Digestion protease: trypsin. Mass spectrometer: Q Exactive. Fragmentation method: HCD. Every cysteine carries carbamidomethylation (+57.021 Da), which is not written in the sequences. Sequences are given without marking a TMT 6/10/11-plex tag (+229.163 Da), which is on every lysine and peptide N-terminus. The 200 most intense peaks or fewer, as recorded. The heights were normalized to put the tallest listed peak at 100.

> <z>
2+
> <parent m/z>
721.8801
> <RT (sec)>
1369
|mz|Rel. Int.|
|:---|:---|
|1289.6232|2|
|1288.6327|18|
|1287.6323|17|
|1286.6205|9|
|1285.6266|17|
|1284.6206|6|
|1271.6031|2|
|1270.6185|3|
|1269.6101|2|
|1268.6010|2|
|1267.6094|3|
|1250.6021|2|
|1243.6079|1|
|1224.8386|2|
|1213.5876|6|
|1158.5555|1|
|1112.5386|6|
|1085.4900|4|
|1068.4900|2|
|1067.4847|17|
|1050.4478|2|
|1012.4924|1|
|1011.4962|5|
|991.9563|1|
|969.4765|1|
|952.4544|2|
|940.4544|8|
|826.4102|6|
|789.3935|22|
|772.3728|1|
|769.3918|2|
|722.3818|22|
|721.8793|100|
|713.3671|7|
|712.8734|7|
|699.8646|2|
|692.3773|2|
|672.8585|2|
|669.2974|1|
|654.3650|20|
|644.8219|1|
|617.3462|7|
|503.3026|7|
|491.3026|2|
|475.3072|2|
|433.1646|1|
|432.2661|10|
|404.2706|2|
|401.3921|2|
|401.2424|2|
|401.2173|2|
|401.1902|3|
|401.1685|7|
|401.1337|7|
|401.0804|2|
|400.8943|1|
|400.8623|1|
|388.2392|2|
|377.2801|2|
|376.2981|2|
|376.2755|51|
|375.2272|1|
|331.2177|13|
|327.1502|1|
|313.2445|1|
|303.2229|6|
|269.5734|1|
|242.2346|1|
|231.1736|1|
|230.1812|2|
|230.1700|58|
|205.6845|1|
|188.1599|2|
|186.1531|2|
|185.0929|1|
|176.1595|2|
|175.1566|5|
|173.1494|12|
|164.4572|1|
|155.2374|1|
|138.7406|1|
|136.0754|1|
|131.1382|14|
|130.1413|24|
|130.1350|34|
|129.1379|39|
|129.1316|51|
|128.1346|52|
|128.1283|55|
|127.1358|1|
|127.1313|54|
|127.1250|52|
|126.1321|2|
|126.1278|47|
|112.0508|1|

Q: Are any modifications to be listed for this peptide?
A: No, none to report.

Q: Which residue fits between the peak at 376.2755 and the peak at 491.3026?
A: The spacing of 115.0271 matches aspartate (D), whose residue mass is 115.0269.

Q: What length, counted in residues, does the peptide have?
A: 9 amino acid residues.

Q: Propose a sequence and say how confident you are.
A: TTANGDYDK, very high

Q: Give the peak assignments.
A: 376.2755 -> y1; 491.3026 -> y2; 654.3650 -> y3; 769.3918 -> y4; 826.4102 -> y5; 940.4544 -> y6; 1011.4962 -> y7; 1112.5386 -> y8; 331.2177 -> b1; 432.2661 -> b2; 503.3026 -> b3; 617.3462 -> b4; 789.3935 -> b6; 952.4544 -> b7; 1067.4847 -> b8; 772.3728 -> b6-NH3; 1050.4478 -> b8-NH3; 303.2229 -> a1; 404.2706 -> a2; 475.3072 -> a3; 712.8734 -> prec-H2O++; 713.3671 -> prec-NH3++; 721.8793 -> prec++; 136.0754 -> Imm-Y; 230.1700 -> intact tag; 126.1278 -> tag reporter; 126.1321 -> tag reporter; 127.1250 -> tag reporter; 127.1313 -> tag reporter; 127.1358 -> tag reporter; 128.1283 -> tag reporter; 128.1346 -> tag reporter; 129.1316 -> tag reporter; 129.1379 -> tag reporter; 130.1350 -> tag reporter; 130.1413 -> tag reporter; 131.1382 -> tag reporter; 231.1736 -> intact tag isotope; 377.2801 -> y1 isotope; 722.3818 -> prec++ isotope; 1012.4924 -> y7 isotope; 1068.4900 -> b8 isotope

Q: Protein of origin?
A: Claudin-5 (Cldn5, Q9JKD6), residues 206 to 214.

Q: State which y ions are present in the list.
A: y1, y2, y3, y4, y5, y6, y7 and y8.

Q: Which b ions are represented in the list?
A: b1, b2, b3, b4, b6, b7 and b8.